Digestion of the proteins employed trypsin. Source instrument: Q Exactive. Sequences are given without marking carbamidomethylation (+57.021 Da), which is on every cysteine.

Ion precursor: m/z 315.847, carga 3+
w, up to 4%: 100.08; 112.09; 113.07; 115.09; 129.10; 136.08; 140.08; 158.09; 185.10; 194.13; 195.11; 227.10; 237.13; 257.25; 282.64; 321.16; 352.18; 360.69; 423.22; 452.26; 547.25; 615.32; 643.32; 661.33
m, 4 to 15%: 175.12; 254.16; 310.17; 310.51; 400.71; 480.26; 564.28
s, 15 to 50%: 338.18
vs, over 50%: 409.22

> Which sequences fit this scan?
KPRPEYR
Certainty: 99%

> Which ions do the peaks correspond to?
[(112.09, "imm R-NH3"), (136.08, "imm Y"), (158.09, "y1-NH3+"), (175.12, "y1+"), (227.10, "PE internal"), (254.16, "PR internal"), (282.64, "y4++"), (310.17, "parent-NH3+++"), (310.51, "parent-NH3+++ isotope"), (321.16, "y2-NH3+"), (338.18, "y2+"), (352.18, "y5-NH3++"), (360.69, "y5++"), (400.71, "y6-NH3++"), (409.22, "y6++"), (480.26, "PRPE internal"), (547.25, "y4-NH3+"), (564.28, "y4+"), (643.32, "PRPEY internal")]